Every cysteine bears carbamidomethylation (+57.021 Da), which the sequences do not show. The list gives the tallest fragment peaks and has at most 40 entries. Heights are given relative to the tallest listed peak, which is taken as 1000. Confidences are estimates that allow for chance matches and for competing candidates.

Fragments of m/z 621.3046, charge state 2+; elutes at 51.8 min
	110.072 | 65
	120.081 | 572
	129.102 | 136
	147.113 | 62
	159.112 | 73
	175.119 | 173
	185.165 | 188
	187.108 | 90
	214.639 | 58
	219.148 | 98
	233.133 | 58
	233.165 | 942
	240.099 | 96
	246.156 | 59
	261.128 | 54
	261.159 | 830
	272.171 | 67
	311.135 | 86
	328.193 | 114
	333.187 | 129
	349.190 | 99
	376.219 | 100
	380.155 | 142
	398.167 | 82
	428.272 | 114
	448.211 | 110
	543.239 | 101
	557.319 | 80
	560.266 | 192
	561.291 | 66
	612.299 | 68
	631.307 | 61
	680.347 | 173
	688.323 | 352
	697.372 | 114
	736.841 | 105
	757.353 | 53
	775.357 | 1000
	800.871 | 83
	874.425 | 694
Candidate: [Gln->pyro-Glu]-QQASFPGDRPR, probability 0.99
Modifications: cyclisation to pyroglutamate on the N-terminus
Elemental formula: C53H80N18O17
Precursor error: -0.2 ppm
Intensity explained: 23%
Bonds covered: 7 of 10
Neutral mass: 1240.595 Da
Ions assigned:
	110.072 | 65 <unknown>
	120.081 | 572 <imm. F>
	129.102 | 136 <unknown>
	147.113 | 62 <unknown>
	159.112 | 73 <unknown>
	175.119 | 173 <y1>
	185.165 | 188 <unknown>
	187.108 | 90 <unknown>
	214.639 | 58 <unknown>
	219.148 | 98 <unknown>
	233.133 | 58 <unknown>
	233.165 | 942 <unknown>
	240.099 | 96 <b2>
	246.156 | 59 <unknown>
	261.128 | 54 <unknown>
	261.159 | 830 <unknown>
	272.171 | 67 <y2>
	311.135 | 86 <b3>
	328.193 | 114 <unknown>
	333.187 | 129 <unknown>
	349.190 | 99 <y6(2+)>
	376.219 | 100 <unknown>
	380.155 | 142 <b4-H2O>
	398.167 | 82 <b4>
	428.272 | 114 <y3>
	448.211 | 110 <unknown>
	543.239 | 101 <unknown>
	557.319 | 80 <unknown>
	560.266 | 192 <unknown>
	561.291 | 66 <unknown>
	612.299 | 68 <parent-H2O(2+)>
	631.307 | 61 <unknown>
	680.347 | 173 <y6-NH3>
	688.323 | 352 <unknown>
	697.372 | 114 <y6>
	736.841 | 105 <unknown>
	757.353 | 53 <unknown>
	775.357 | 1000 <unknown>
	800.871 | 83 <unknown>
	874.425 | 694 <unknown>

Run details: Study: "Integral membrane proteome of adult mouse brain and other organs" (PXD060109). Taxonomy: Mus musculus. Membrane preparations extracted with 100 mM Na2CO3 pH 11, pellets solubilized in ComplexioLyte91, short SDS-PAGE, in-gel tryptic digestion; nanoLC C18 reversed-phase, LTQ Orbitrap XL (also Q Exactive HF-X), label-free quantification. The digestion used trypsin.